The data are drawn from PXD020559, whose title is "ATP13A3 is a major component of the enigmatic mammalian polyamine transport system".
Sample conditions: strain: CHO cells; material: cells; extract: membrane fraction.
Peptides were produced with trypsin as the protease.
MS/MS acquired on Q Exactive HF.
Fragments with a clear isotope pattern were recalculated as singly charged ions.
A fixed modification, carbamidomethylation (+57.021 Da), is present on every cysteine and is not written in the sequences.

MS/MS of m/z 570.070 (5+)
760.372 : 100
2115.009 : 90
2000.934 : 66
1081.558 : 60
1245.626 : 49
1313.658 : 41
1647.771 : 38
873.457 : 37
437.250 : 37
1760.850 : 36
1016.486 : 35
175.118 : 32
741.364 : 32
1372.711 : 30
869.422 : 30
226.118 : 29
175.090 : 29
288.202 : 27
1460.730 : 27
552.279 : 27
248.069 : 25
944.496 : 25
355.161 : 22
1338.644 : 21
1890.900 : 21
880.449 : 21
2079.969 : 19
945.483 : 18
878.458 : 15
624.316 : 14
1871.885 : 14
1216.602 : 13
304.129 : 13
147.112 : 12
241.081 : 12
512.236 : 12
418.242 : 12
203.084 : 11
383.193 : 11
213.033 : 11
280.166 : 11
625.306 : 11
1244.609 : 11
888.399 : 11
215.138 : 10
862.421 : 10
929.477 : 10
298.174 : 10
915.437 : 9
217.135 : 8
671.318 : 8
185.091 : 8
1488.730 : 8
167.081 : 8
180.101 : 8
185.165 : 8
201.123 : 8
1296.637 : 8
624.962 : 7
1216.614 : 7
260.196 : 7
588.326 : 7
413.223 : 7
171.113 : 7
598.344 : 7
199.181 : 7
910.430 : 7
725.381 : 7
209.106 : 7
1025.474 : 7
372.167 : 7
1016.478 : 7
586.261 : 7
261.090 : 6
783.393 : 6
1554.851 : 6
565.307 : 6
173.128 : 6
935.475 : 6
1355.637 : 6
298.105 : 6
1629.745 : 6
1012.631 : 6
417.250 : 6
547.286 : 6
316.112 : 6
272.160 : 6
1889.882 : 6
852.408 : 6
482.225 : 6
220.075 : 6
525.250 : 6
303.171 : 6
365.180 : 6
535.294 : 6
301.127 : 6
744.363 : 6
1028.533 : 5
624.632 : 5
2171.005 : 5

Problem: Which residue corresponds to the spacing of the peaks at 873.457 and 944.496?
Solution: gap=71.039; residue=alanine (A); residue mass=71.037

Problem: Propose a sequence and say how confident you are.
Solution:
- AMEEGLTPQEICDKYHAIHADVYR, probability 99%

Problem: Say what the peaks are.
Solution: internal GL at 171.113, a2 at 175.090, y1 at 175.118, b2 at 203.084, internal LT at 215.138, internal PQ at 226.118, internal ME at 261.090, internal GLT at 272.160, internal EEG-H2O at 298.105, internal YH at 301.127, a3 at 304.129, internal EEG at 316.112, internal PQE at 355.161, internal YHA at 372.167, y3 at 437.250, y4 at 552.279, y6 at 760.372, y7 at 873.457, y8 at 944.496, y9 at 1081.558, y10 at 1244.609, y11 at 1372.711, y13-H2O at 1629.745, y13 at 1647.771, y14 at 1760.850, y15-H2O at 1871.885, y15 at 1889.882, y16-NH3 at 2000.934, y17 at 2115.009

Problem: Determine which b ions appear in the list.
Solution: b2.

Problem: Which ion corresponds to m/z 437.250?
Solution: What appears at m/z 437.250 is y3, namely the last 3 residues (VYR), charge 1+.

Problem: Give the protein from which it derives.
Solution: Methionine--tRNA ligase, cytoplasmic (Mars1, G3HW44), residues 322 to 345.